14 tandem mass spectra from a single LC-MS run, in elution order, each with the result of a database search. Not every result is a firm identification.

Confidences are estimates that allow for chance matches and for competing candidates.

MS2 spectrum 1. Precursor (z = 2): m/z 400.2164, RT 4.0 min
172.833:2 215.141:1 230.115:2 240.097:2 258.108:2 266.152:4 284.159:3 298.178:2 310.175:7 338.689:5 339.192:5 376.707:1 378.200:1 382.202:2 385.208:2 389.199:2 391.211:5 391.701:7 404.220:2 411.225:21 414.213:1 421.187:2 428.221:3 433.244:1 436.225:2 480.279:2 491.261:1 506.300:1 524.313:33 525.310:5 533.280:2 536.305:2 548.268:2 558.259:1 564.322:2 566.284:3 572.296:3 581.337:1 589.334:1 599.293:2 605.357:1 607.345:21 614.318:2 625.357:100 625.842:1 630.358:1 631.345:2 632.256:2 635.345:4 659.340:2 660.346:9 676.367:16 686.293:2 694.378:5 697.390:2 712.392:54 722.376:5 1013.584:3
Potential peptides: {"SSTLTYK": 0.99}
Formula: C35H58N8O13 | Order taken from the database: Y6-K7
Peak identities: 625.357 -> y5; 712.392 -> y6; 524.313 -> y4; 607.345 -> y5-H2O; 411.225 -> y3; 310.175 -> y2; 391.701 -> precursor-NH3++; 694.378 -> y6-H2O; 391.211 -> precursor-H2O++; 389.199 -> b4; 258.108 -> b3-H2O; 215.141 -> internal TL; 506.300 -> y4-H2O

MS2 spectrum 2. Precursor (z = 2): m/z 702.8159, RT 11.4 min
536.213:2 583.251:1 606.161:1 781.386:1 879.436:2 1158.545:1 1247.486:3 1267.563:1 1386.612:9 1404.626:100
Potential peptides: {"HSDSGVVVC(pam)DGMK": 0.35}
Peak identities: 1404.626 -> precursor; 1267.563 -> y12; 781.386 -> b8; 583.251 -> b6

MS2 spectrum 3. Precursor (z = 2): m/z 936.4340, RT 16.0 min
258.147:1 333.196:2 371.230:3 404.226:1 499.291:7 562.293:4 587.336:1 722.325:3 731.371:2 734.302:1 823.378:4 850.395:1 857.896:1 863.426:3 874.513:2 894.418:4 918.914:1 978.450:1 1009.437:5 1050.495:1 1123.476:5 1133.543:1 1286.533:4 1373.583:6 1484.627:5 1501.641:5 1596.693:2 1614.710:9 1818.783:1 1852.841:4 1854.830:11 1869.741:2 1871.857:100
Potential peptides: {"SAVIQSYNDATC(cam)GTAGTR": 0.99}
Formula: C75H122N24O30S | Order taken from the database: S1-V3, G13-T14, A15-G16, T17-R18
Peak identities: 1871.857 -> precursor; 1614.710 -> y15; 499.291 -> b5; 1373.583 -> y13; 1501.641 -> y14; 1123.476 -> y11; 1009.437 -> y10; 1484.627 -> y14-NH3; 562.293 -> y6; 1286.533 -> y12; 823.378 -> y8; 894.418 -> y9; 371.230 -> b4; 722.325 -> y7; 863.426 -> b8; 1596.693 -> b16; 731.371 -> b7-H2O; 404.226 -> y4; 978.450 -> b9; 258.147 -> b3

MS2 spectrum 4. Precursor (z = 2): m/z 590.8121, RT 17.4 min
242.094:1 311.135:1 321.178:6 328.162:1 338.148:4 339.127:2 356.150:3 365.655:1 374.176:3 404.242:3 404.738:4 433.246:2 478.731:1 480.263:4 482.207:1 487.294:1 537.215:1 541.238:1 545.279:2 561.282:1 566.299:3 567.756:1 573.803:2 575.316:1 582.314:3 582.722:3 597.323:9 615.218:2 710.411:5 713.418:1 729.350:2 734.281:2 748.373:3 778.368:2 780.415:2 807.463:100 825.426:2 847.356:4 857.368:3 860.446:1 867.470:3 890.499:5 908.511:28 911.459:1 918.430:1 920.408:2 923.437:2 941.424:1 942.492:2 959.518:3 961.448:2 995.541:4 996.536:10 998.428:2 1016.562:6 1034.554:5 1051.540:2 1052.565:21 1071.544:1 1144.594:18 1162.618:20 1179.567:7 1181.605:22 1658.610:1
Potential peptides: {"GAGSTPLYLSSK": 0.99}
Formula: C52H85N13O18 | Order taken from the database: G1-A2, Y8-L9, S10-K12
Peak identities: 807.463 -> y7; 908.511 -> y8; 1052.565 -> y10; 597.323 -> y5; 321.178 -> y3; 1034.554 -> y10-H2O; 710.411 -> y6; 890.499 -> y8-H2O; 995.541 -> y9; 566.299 -> b7-H2O; 860.446 -> b9; 487.294 -> internal PLYL

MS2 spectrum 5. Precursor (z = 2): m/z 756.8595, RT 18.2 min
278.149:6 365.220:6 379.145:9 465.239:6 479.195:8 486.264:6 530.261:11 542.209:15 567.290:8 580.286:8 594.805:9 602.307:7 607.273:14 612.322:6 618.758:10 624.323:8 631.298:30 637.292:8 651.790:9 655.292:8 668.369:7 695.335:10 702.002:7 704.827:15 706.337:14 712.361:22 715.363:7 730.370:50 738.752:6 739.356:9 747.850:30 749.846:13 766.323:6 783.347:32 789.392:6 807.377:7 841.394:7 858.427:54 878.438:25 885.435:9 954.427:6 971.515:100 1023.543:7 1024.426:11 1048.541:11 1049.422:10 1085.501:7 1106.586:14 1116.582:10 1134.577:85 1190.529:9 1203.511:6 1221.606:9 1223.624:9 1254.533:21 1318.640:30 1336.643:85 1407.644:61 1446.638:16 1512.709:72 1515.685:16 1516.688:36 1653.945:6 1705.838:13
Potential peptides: {"KADGSATVQLYSDAS": 0.99}
Formula: C63H101N17O26 | Source protein: Uncharacterized protein (L914_08396, W2NFS7) | Order taken from the database: K1-A6, A14-S15
Peak identities: 971.515 -> b10; 1134.577 -> b11; 1336.643 -> b13; 1512.709 -> precursor; 858.427 -> b9; 730.370 -> b8; 783.347 -> y7; 1318.640 -> b13-H2O; 631.298 -> b7; 747.850 -> precursor-H2O++; 712.361 -> b8-H2O; 542.209 -> y5; 1106.586 -> a11; 530.261 -> b6; 695.335 -> b14-H2O++; 1221.606 -> b12; 379.145 -> y4; 655.292 -> y6; 841.394 -> b9-NH3; 602.307 -> b12-H2O++; 486.264 -> b10++; 766.323 -> y7-NH3

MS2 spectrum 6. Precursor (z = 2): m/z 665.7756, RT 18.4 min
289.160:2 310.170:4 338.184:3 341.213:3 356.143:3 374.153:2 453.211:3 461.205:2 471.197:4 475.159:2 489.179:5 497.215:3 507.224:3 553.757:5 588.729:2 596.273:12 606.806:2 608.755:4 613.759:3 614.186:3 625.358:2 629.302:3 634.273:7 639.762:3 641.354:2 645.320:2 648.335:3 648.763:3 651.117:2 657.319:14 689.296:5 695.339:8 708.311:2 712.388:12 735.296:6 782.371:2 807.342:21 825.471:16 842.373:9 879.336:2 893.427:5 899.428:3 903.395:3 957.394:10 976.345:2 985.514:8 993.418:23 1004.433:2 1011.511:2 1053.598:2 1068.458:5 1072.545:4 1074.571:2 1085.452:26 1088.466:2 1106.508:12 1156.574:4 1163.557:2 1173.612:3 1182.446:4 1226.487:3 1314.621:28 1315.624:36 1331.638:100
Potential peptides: {"NMQDM(ox)VE(me)DYR": 0.85}
Formula: C53H83N15O21S2 | Source protein: Keratin, type II cytoskeletal 1 (KRT1, P04264) | Order taken from the database: Y9-R10
Peak identities: 1085.452 -> y8; 596.273 -> y4; 957.394 -> y7; 842.373 -> y6; 695.339 -> y5; 489.179 -> b4; 608.755 -> y9++; 453.211 -> y3; 338.184 -> y2; 356.143 -> b3-H2O; 374.153 -> b3; 976.345 -> b8-NH3

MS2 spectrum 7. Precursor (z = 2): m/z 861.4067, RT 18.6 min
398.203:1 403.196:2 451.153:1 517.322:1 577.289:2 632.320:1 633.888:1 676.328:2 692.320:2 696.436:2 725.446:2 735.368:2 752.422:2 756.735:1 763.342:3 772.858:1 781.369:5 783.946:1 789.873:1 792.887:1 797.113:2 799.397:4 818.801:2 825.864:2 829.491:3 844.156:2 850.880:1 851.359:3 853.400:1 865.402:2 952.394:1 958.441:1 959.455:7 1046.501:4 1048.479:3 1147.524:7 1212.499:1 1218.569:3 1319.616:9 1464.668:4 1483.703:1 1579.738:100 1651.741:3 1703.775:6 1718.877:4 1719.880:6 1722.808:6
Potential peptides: {"AAPYTATSC(cam)TSTLSYK": 0.90}
Formula: C74H116N18O27S | Order taken from the database: P3-Y4, C9-T12, L13-K16
Peak identities: 1579.738 -> y14; 1319.616 -> y12; 1147.524 -> y10; 959.455 -> y8; 781.369 -> y14-H2O++; 1464.668 -> y13-H2O; 1046.501 -> y9; 1218.569 -> y11; 403.196 -> b4; 676.328 -> b7; 1212.499 -> b12

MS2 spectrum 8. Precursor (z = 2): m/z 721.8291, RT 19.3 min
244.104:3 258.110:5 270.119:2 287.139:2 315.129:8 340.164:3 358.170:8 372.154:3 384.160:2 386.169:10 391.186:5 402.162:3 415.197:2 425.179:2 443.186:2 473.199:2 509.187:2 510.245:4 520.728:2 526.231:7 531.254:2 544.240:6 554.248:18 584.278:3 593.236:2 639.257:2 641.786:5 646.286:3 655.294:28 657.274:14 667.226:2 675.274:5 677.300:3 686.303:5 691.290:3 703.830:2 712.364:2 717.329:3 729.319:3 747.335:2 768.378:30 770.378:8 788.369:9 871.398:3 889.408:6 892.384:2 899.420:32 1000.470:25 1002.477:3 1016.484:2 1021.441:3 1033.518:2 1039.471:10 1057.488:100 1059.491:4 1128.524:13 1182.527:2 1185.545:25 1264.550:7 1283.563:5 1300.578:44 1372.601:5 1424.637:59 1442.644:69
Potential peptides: {"AADGAGTMLTYEDK": 0.99}
Formula: C60H95N15O24S | Order taken from the database: E12-K14
Peak identities: 1057.488 -> y9; 1442.644 -> precursor; 1300.578 -> y12; 899.420 -> y7; 768.378 -> y6; 655.294 -> y5; 1000.470 -> y8; 1185.545 -> y11; 554.248 -> y4; 657.274 -> b8-H2O; 1128.524 -> y10; 1039.471 -> y9-H2O; 386.169 -> b5; 788.369 -> b9; 358.170 -> a5; 315.129 -> b4; 526.231 -> b7-H2O; 544.240 -> b7; 889.408 -> b10; 675.274 -> b8; 641.786 -> y12-H2O++; 686.303 -> y13++; 391.186 -> y3; 1283.563 -> y12-NH3; 258.110 -> b3; 871.398 -> b10-H2O; 584.278 -> y11-H2O++; 677.300 -> y13-H2O++; 443.186 -> b6; 425.179 -> b6-H2O; 509.187 -> internal TYED; 415.197 -> a6; 520.728 -> y9-NH3++

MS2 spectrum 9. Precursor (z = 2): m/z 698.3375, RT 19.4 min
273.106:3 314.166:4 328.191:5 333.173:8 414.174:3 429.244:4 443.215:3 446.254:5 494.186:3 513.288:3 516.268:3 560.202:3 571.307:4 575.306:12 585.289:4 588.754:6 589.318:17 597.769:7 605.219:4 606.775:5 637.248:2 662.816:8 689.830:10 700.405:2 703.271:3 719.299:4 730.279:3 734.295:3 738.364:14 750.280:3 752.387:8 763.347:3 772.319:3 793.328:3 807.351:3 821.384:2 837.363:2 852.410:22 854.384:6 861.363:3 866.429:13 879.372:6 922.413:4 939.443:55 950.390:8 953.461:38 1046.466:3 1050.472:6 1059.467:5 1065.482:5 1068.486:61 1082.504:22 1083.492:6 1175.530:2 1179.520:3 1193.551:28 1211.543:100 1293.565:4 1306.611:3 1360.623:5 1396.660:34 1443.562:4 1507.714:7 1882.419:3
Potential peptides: {"ALEESNYE(me)LEGK": 0.70, "ALE(me)ESNYELEGK": 0.15}
Source protein: Keratin, type I cytoskeletal 10 (KRT10, P13645)
Peak identities, assuming the first: 1211.543 -> y10; 953.461 -> y8; 1193.551 -> y10-H2O; 1082.504 -> y9; 589.318 -> y5; 866.429 -> y7; 689.830 -> precursor-NH3++; 662.816 -> y11++; 752.387 -> y6; 333.173 -> y3; 597.769 -> y10-NH3++; 446.254 -> y4; 1065.482 -> y9-NH3; 314.166 -> b3; 571.307 -> y5-H2O; 494.186 -> internal ESNY; 443.215 -> b4; 1306.611 -> y11-H2O; 807.351 -> b7; 1046.466 -> b9-NH3; 1175.530 -> b10-NH3

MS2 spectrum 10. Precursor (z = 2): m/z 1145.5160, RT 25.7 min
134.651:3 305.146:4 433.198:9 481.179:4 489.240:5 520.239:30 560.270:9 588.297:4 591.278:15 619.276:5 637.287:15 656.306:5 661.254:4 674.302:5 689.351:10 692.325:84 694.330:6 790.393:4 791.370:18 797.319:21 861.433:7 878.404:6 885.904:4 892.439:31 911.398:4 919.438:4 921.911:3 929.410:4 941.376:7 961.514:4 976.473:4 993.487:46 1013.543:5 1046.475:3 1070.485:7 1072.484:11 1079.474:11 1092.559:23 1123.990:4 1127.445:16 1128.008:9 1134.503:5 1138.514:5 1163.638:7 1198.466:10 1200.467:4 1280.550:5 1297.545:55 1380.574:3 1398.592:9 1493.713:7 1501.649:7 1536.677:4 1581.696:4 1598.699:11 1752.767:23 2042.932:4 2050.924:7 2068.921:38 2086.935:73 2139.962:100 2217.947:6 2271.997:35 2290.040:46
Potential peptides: {"TYTDGVC(cam)GSGEAVTTVTASQTAN": 0.99}
Formula: C92H148N26O40S | Order taken from the database: T1-V6, G8-S9, G10-E11, T15-V16, S19-Q20, A22-N23
Peak identities: 2139.962 -> b22-H2O; 692.325 -> y7; 2086.935 -> b21; 1297.545 -> b13; 2290.040 -> precursor; 993.487 -> y10; 2068.921 -> b21-H2O; 892.439 -> y9; 520.239 -> y5; 1092.559 -> y11; 1752.767 -> b18-H2O; 797.319 -> b7; 1127.445 -> b11; 591.278 -> y6; 637.287 -> b6; 1598.699 -> b16; 1198.466 -> b12; 1398.592 -> b14; 1493.713 -> y16; 941.376 -> b9; 619.276 -> b6-H2O; 976.473 -> y10-NH3; 305.146 -> y3; 1380.574 -> b14-H2O

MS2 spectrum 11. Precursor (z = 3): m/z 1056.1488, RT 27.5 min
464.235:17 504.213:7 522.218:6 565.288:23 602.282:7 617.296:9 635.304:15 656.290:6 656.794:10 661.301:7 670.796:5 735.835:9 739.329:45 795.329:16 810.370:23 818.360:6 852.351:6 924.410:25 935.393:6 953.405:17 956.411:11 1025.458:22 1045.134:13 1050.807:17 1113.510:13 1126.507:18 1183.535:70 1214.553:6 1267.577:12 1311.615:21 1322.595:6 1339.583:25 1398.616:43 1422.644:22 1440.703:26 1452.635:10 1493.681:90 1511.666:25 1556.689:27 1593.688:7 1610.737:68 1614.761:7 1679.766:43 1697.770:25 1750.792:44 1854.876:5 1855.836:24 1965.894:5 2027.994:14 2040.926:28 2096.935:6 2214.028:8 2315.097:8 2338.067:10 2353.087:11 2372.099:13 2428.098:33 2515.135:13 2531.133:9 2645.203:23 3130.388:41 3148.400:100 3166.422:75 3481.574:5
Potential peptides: {"TYADALC(cam)GTGETVTAVSASQGTTNAC(pam)TTDTK": 0.75}
Peak identities: 3166.422 -> precursor; 1183.535 -> y11; 1610.737 -> b16; 739.329 -> y6; 1750.792 -> b18-H2O; 1679.766 -> b17-H2O; 1398.616 -> y13; 2428.098 -> b25; 2040.926 -> b21; 1556.689 -> y15; 1511.666 -> b15; 1697.770 -> b17; 1339.583 -> b13; 924.410 -> y8; 1855.836 -> b19; 810.370 -> y7; 2645.203 -> y26; 565.288 -> y5; 1025.458 -> y9; 1126.507 -> y10; 464.235 -> y4; 953.405 -> b9; 795.329 -> b7; 635.304 -> b6; 2372.099 -> y24; 1452.635 -> y14-NH3; 617.296 -> b6-H2O; 2214.028 -> y22; 504.213 -> b5-H2O; 522.218 -> b5; 935.393 -> b9-H2O; 656.290 -> y12++; 852.351 -> b8; 1965.894 -> b20-H2O

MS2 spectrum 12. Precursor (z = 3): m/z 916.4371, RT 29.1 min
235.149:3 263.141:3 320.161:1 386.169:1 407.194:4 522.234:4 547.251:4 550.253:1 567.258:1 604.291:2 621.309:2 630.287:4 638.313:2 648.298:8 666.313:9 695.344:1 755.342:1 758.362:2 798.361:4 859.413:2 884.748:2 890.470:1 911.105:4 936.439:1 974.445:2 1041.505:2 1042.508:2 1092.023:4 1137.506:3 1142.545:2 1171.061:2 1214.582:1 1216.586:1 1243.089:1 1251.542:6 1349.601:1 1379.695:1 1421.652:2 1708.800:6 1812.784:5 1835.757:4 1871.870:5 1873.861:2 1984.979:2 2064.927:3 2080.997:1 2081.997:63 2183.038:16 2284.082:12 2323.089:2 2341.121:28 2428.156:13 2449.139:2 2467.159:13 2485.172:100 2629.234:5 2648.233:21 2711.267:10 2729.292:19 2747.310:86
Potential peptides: {"VYGSGTTPLYLSSTVNYDTKTNSC(triox)K": 0.35}
Peak identities: 2485.172 -> y23; 2747.310 -> precursor; 2081.997 -> y18; 2341.121 -> y21; 2648.233 -> y24; 2183.038 -> y19; 2428.156 -> y22; 2467.159 -> y23-H2O; 2284.082 -> y20; 666.313 -> b7; 648.298 -> b7-H2O; 1708.800 -> y15; 1871.870 -> y16; 407.194 -> b4; 547.251 -> b6-H2O; 1092.023 -> y19++; 798.361 -> y14++; 2064.927 -> y18-NH3; 263.141 -> b2; 235.149 -> a2; 2323.089 -> y21-H2O; 1142.545 -> y20++; 1041.505 -> y18++; 1984.979 -> y17; 1421.652 -> y12; 1171.061 -> y21++; 1214.582 -> y22++; 320.161 -> b3; 1243.089 -> y23++; 1216.586 -> b23-H2O++; 936.439 -> y16++

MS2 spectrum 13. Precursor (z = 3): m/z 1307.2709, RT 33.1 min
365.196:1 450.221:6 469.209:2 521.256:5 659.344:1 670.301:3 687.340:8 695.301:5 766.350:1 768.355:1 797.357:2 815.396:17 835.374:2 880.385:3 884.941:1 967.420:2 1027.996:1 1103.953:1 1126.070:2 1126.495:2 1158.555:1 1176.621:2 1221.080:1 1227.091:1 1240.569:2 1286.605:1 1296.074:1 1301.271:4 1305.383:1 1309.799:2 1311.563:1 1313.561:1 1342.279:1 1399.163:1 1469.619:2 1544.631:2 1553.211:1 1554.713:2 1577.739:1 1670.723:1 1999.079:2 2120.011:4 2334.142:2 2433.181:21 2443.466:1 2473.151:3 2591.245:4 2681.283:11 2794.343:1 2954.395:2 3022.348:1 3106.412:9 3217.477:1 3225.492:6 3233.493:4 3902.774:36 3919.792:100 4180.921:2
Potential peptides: {"ADNSVTVQPYTDGVC(cam)GTTGTLLTVSAADGTSNAC(pam)ASDTK": 0.40}
Peak identities: 3919.792 -> precursor; 2433.181 -> b24-H2O; 815.396 -> b8; 687.340 -> b7; 450.221 -> y4; 3225.492 -> b33; 695.301 -> y6; 521.256 -> y5; 2591.245 -> b26-H2O; 1301.271 -> precursor-H2O+++; 2120.011 -> b21-H2O; 3233.493 -> y32; 2473.151 -> y25; 880.385 -> y8; 670.301 -> b7-NH3; 1469.619 -> y15; 469.209 -> b5-H2O; 967.420 -> y9; 835.374 -> y17++; 2334.142 -> b23-H2O; 766.350 -> y7; 3022.348 -> b31-H2O; 1311.563 -> y13; 1286.605 -> y26++; 659.344 -> a7; 1553.211 -> y31++; 1158.555 -> b11-H2O

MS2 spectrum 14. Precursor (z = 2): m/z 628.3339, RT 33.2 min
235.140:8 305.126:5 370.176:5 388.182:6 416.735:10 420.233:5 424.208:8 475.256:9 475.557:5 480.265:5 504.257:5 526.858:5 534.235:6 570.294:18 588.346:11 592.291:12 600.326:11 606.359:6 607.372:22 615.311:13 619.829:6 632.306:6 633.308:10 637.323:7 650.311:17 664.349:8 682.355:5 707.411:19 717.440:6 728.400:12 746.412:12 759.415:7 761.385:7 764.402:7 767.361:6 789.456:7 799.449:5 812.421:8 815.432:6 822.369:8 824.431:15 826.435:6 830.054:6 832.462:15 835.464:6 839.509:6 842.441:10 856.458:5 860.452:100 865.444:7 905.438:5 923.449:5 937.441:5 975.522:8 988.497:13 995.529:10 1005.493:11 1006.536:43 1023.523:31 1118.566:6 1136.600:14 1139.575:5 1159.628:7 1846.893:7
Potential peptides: {"VYGAGTTPLYLT": 0.85}
Formula: C59H90N12O18 | Order taken from the database: V1-T6, P8-L9
Peak identities: 860.452 -> b9; 1023.523 -> b10; 707.411 -> y6; 650.311 -> b7; 832.462 -> a9; 1136.600 -> b11; 588.346 -> y5-H2O; 1005.493 -> b10-H2O; 842.441 -> b9-H2O; 995.529 -> a10; 475.256 -> internal TPLY; 975.522 -> y10-H2O; 235.140 -> a2; 632.306 -> b7-H2O; 1118.566 -> b11-H2O; 619.829 -> precursor-NH3++; 606.359 -> y5

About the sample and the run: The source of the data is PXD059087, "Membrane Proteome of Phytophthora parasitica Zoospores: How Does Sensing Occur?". The sample was taken from Phytophthora nicotianae. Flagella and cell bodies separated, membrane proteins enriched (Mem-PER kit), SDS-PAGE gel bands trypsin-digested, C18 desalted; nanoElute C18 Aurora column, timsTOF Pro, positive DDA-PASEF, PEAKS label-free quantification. Sample details: material: zoospore cell body membrane fraction; time: zoospore stage; medium: V8 liquid medium, then 2% water agar for 7 days, zoospores released in water; extract: membrane-enriched (Mem-PER), SDS-PAGE gel band in-gel tryptic digest. Enzymatic digestion was performed using trypsin. Measured on timsTOF Pro.